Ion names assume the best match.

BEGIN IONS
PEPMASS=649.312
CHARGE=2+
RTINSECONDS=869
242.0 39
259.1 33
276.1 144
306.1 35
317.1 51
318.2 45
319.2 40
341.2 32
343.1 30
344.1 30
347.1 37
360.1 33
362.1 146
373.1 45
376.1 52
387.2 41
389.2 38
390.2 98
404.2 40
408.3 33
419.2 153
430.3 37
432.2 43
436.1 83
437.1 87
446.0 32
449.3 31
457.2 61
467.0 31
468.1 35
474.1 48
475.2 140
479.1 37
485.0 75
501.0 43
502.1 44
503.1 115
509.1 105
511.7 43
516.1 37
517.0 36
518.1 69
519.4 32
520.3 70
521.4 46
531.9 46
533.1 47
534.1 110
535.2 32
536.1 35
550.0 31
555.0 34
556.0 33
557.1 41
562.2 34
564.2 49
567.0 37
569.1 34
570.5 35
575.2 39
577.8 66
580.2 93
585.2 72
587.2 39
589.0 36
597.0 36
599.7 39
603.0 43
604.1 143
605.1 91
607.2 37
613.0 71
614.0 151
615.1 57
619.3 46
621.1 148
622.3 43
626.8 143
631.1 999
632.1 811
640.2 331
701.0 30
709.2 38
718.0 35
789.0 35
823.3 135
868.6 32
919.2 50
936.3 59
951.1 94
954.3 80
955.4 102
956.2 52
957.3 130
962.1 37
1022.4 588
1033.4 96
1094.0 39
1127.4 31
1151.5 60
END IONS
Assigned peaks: 362.1 [y3], 509.1 [y4], 580.2 [y5], 709.2 [y6], 823.3 [y7], 1022.4 [y9], 276.1 [b2], 347.1 [b3], 475.2 [b4], 936.3 [b8], 1151.5 [b10], 562.2 [y5-H2O], 259.1 [b2-NH3], 457.2 [b4-H2O], 640.2 [parent-H2O++]
Top candidate: FQAQNEAFSQK
Estimated probability: 0.99
Formula: C57H84N16O19; Theoretical neutral mass: 1296.6099 Da; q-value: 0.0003; Residues whose order the peaks leave open: F1-Q2, S9-Q10

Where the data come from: The protease here was trypsin. Acquired on Orbitrap Fusion Lumos with CID. Expect fragment mass errors of up to 0.5 m/z.